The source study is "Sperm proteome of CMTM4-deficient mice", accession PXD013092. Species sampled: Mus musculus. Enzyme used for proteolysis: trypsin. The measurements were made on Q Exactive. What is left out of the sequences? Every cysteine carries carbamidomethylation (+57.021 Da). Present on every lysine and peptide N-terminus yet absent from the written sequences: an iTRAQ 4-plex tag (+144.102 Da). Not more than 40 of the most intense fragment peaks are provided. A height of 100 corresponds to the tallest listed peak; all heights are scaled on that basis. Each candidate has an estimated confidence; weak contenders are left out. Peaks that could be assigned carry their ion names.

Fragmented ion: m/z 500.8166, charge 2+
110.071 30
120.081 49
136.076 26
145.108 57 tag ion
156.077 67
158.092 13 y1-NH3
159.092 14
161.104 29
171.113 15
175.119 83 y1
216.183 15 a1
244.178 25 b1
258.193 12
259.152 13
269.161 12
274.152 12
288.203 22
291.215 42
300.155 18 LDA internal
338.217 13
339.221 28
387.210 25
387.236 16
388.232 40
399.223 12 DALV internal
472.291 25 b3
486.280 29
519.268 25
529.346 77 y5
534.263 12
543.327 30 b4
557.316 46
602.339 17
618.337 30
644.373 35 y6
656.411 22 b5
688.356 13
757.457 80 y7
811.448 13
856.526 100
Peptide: VLDALVAR
Reliability: near certain, 99%
Modifications: only the fixed ones | Molecular formula: C42[13C]3H81N12[15N]O12 | Intensity explained: 40% | Bond coverage: 6 of 7 | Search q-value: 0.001 | Order not shown by the fragments: V6-A7